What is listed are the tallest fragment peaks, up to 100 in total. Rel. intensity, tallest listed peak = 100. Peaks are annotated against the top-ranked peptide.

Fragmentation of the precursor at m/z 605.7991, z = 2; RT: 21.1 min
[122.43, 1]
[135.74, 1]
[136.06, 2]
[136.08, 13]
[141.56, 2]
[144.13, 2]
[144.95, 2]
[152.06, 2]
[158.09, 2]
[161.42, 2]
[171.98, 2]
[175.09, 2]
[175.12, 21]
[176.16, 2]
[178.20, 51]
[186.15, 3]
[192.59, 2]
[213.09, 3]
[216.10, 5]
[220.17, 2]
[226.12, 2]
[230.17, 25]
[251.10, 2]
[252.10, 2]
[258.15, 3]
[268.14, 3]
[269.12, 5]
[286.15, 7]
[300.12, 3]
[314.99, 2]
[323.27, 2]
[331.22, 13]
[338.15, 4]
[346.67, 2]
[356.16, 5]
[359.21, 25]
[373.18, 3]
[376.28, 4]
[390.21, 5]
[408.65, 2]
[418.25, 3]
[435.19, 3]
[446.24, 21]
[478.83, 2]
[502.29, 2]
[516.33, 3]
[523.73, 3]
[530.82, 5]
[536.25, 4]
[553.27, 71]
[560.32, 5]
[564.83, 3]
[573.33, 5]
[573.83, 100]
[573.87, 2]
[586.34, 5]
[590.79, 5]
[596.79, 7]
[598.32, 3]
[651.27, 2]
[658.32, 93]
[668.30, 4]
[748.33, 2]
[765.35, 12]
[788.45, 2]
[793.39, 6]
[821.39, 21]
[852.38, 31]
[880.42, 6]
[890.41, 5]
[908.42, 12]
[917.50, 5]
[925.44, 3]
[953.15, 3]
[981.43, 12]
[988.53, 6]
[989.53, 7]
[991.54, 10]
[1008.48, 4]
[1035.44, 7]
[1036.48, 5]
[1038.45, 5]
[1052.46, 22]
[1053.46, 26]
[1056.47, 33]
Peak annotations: imm(Y) = 136.08; y1-NH3 = 158.09; y1 = 175.12; internal PD = 213.09; internal SQ = 216.10; cleaved tag = 230.17; internal YS = 251.10; y2-NH3 = 286.15; internal SPD = 300.12; a1 = 331.22; b1 = 359.21; y3-NH3 = 373.18; y3 = 390.21; a2 = 418.25; b2 = 446.24; y4-NH3 = 536.25; y4 = 553.27; precursor-H2O 2+ = 596.79; y5-NH3 = 651.27; b4 = 658.32; y5 = 668.30; y6-NH3 = 748.33; y6 = 765.35; a5 = 793.39; b5 = 821.39; y7 = 852.38; a6 = 880.42; b6-H2O = 890.41; b6 = 908.42; a7 = 1008.48; b7 = 1036.48
Peptide matches:
1. (+229.16)-ESPDYSQR (confidence 99%)
Formula: C48[13C]4H80N13[15N]O19
Monoisotopic mass: 1209.5829 Da
Intensity explained: 52%
Bonds covered: 7 of 7
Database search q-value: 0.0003
Protein's organism: Mus musculus
Stretches of unproven order: none

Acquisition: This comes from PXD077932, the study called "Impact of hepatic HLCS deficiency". Organism(s): Mus musculus. Sample conditions: run type: fraction series; material: liver; genotype: Hlcs floxed; time: 24 h fasted; tmt mix: eGFP-injected control and iCre-injected Hlcs liver knockout; fraction: 18. Digested with trypsin. Instrument: Orbitrap Fusion Lumos; fragmentation: HCD.